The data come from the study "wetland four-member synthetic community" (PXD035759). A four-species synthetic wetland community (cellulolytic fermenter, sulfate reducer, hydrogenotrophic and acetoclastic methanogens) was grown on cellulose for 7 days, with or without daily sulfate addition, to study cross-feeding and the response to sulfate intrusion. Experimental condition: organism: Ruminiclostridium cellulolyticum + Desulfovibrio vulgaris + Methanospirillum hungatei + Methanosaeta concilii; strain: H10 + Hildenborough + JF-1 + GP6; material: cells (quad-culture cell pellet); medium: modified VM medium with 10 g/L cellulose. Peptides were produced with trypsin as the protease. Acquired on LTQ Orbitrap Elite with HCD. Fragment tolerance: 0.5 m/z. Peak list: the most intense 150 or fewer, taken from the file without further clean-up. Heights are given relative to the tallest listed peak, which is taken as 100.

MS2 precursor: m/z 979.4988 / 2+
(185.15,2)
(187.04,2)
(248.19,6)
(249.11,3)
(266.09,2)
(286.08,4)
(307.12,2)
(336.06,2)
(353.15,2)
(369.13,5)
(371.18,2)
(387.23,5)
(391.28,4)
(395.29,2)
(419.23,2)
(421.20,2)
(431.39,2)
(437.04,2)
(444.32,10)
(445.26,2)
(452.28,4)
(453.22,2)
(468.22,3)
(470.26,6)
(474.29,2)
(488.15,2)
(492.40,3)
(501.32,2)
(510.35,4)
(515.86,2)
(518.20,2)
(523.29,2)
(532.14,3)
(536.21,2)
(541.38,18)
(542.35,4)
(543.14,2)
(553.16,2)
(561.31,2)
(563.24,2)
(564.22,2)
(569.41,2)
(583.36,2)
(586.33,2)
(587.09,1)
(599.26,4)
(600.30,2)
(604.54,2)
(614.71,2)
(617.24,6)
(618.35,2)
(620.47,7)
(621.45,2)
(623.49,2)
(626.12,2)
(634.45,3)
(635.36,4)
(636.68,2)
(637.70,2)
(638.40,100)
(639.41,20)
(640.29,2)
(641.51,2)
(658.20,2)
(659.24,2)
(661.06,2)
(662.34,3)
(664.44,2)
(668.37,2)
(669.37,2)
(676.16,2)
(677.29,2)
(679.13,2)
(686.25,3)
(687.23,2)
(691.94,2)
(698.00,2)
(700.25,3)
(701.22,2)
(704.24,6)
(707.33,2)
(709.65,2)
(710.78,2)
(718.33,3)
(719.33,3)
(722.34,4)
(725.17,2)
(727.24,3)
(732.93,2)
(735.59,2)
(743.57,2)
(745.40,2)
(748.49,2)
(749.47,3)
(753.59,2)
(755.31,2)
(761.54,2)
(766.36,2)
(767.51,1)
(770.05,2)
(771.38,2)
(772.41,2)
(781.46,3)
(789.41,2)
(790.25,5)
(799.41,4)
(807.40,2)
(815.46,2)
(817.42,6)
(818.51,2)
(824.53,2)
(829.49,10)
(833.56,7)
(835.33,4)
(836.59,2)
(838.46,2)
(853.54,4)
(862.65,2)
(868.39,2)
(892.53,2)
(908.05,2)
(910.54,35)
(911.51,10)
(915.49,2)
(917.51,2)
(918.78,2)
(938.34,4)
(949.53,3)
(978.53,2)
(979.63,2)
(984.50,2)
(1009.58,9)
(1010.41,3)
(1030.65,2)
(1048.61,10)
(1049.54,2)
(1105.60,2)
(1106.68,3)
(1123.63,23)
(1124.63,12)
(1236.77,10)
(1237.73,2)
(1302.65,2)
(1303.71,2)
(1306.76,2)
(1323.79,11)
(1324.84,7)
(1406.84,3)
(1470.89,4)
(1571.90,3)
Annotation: 248.19 [y2+], 444.32 [y4+], 541.38 [y5+], 638.40 [y6+], 766.36 [y7+], 853.54 [y8+], 910.54 [y9+], 1009.58 [y10+], 1123.63 [y11+], 1236.77 [y12+], 1323.79 [y13+], 1470.89 [y14+], 1571.90 [y15+], 286.08 [b3+], 387.23 [b4+], 635.36 [b6+], 722.34 [b7+], 835.33 [b8+], 949.53 [b9+], 1048.61 [b10+], 620.47 [y6-H2O+], 749.47 [y7-NH3+], 836.59 [y8-NH3+], 892.53 [y9-H2O+], 1106.68 [y11-NH3+], 369.13 [b4-H2O+], 470.26 [b5-H2O+], 617.24 [b6-H2O+], 704.24 [b7-H2O+], 817.42 [b8-H2O+], 445.26 [y4+ iso1], 542.35 [y5+ iso1], 618.35 [b6-H2O+ iso1], 639.41 [y6+ iso1], 767.51 [y7+ iso1], 818.51 [b8-H2O+ iso1], 911.51 [y9+ iso1], 1010.41 [y10+ iso1], 1049.54 [b10+ iso1], 1124.63 [y11+ iso1], 1237.73 [y12+ iso1], 1324.84 [y13+ iso1]
Peptide: ADVTTM[+15.9949]SINVGSQPPPVTK (prob. 99%)
Monoisotopic mass: 1956.9826 Da
Protein match: Endo-1,4-beta-xylanase (Ccel_0750, B8I7X1)
Order not shown by the fragments: A1-V3, P16-V17, T18-K19